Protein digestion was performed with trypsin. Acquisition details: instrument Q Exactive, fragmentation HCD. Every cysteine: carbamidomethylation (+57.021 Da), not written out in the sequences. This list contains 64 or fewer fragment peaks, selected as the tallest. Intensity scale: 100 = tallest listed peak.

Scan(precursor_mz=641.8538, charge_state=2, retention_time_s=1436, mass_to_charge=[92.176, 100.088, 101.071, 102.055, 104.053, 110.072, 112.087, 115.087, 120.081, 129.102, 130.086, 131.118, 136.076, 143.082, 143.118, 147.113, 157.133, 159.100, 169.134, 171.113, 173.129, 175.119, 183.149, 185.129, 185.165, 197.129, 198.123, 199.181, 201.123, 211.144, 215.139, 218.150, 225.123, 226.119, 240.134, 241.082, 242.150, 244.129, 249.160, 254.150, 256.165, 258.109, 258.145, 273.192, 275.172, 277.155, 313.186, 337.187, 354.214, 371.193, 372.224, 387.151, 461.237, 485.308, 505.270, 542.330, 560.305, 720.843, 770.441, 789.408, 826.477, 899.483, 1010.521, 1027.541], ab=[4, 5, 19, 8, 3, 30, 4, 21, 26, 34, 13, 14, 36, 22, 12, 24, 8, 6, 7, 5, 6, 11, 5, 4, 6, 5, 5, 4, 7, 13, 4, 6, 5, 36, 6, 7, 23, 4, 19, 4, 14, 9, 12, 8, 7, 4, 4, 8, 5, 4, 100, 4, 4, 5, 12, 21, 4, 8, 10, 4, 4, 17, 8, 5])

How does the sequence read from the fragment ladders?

In neutral form, the 2+ precursor at m/z 641.8538 has a mass of 1281.693 Da.

y ladder, read from the C-terminal end, beginning with water plus a proton (19.018):
y1 147.113: +128.095 = K
y2 275.172: +128.059 = Q
y3 372.224: +97.052 = P
y4 485.308: +113.084 = L/I
y5 542.330: +57.022 = G
y7 770.441: +228.111 = a gap consistent with D + L/I, or E + V, or M + P
y8 899.483: +129.042 = E
y9 1027.541: +128.058 = Q
Going from the last y ion to the whole peptide (MH+): 255.16 = a gap consistent with R + V

From a start of one proton (1.007), the b ions read from the N-terminal end:
b2 143.082: +142.075 = maybe A + A
b3 256.165: +113.083 = L/I

Together the steps give [142.075]LQE[228.111]GLPQK, with each open stretch written as its mass. Mass does not tell L from I, so L stands for either.

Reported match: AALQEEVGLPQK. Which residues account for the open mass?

AA accounts for the 142.075 gap (calc. 142.074).
EV accounts for the 228.111 gap (calc. 228.111).
Calculated mass 1281.693 Da; observed 1281.693 Da.

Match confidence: 0.99
Assignments: y1 = 147.113, y2 = 275.172, y3 = 372.224, y4 = 485.308, y5 = 542.330, y7 = 770.441, y8 = 899.483, y9 = 1027.541, b2 = 143.082, b3 = 256.165, y1-H2O = 129.102, y1-NH3 = 130.086, y2-NH3 = 258.145, y3-H2O = 354.214, y9-NH3 = 1010.521, y9-H2O^2 = 505.270, a2 = 115.087, internal ALQ = 313.186, internal LQE = 371.193, internal QEE = 387.151, immonium Q = 101.071, immonium E = 102.055